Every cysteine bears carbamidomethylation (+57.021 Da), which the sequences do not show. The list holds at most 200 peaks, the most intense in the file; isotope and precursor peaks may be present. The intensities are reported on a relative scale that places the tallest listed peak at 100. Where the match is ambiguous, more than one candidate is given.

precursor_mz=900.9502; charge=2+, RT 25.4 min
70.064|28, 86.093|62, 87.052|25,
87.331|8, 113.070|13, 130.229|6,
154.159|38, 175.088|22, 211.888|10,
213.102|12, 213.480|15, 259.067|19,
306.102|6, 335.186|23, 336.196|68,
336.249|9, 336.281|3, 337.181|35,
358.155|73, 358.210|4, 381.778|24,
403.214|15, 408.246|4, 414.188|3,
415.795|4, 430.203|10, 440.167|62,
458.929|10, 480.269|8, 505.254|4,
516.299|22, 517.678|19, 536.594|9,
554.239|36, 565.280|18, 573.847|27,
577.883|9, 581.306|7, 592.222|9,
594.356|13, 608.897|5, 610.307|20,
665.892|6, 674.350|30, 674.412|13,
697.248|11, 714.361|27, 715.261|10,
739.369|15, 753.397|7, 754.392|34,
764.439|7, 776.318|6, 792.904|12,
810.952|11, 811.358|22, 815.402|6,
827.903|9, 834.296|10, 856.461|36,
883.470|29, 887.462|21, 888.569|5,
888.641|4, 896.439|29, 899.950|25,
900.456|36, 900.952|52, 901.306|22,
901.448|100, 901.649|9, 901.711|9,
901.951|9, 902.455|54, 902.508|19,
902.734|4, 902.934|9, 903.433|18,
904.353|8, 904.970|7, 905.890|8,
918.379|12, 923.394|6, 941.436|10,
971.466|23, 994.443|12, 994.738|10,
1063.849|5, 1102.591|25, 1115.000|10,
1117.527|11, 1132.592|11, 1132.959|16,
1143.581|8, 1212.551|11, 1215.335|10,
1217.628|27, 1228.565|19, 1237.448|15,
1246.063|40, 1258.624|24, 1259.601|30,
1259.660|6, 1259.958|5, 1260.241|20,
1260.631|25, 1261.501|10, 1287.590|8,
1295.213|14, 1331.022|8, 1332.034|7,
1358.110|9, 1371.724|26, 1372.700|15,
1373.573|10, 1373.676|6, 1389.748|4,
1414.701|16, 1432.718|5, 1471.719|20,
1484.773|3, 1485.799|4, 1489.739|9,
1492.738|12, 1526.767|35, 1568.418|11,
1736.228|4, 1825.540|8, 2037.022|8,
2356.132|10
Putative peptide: AMNLLDDKFSFLASTK 90%
Modifications: none
Elemental formula: C81H129N19O25S
Monoisotopic mass: 1799.9128 Da
Precursor mass error: -14.9 ppm
Share of listed intensity explained: 17%
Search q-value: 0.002
Residues the ladder does not order: A1-N3, D7-F9, S10-A13, S14-T15
Peaks accounted for:
m/z 335.186: y3
m/z 753.397: y7
m/z 1143.581: y10
m/z 1258.624: y11
m/z 1484.773: y13
m/z 430.203: b4
m/z 827.903: b15++
m/z 1117.527: b10-H2O
m/z 175.088: a2
m/z 900.952: precursor++
m/z 86.093: imm(L/I)
m/z 87.052: imm(N)
m/z 901.448: precursor++ isotope
m/z 901.951: precursor++ 2nd isotope
m/z 1485.799: y13 isotope

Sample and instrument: Seeds ground, Tris-HCl extraction, ammonium sulfate precipitation (30/60/90%), SDS-PAGE, in-gel carbamidomethylation and trypsin digestion; nano-LC chip C8 reversed phase, positive mode DDA on Agilent 6540 Q-TOF. Protease: trypsin. MS instrument: 6540 Q-TOF LC/MS.